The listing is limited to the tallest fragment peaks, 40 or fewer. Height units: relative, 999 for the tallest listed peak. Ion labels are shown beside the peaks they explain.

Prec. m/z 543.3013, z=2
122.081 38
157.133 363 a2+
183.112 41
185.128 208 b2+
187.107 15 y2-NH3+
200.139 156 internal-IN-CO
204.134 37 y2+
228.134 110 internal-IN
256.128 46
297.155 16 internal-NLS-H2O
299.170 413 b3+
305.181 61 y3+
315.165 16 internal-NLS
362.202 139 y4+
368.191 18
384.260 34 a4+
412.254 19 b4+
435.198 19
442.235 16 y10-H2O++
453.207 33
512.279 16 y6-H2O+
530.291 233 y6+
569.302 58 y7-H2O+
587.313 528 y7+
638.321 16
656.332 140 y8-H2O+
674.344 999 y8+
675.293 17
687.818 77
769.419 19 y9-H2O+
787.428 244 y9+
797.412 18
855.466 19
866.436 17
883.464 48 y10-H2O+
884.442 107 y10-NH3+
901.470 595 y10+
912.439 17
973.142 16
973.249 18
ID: AINLSGPAGTGK
Reliability: secure
Chemical formula: C46H80N14O16; Theoretical neutral mass: 1084.5877 Da; Error: +0.3 ppm; Intensity explained: 92%; Bonds covered: 8 of 11; Protein's organism: Spironucleus salmonicida; Neutral mass: 1084.588 Da; Stretches of unproven order: A1-I2, P7-A8, G11-K12

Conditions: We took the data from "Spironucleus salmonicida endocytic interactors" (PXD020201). Derived from Spironucleus salmonicida. Native anti-HA co-immunoprecipitation from wild-type and HA-CHC transgenic S. salmonicida trophozoites without cross-linking; SDS-PAGE, Instant blue staining, in-gel trypsin digestion; label-free LC-MS/MS on Orbitrap Fusion Lumos; Scaffold spectral-count filtering. Recorded for this sample: extract: native anti-HA co-immunoprecipitation eluate. Enzyme: trypsin. Instrument of acquisition: Orbitrap Fusion Lumos.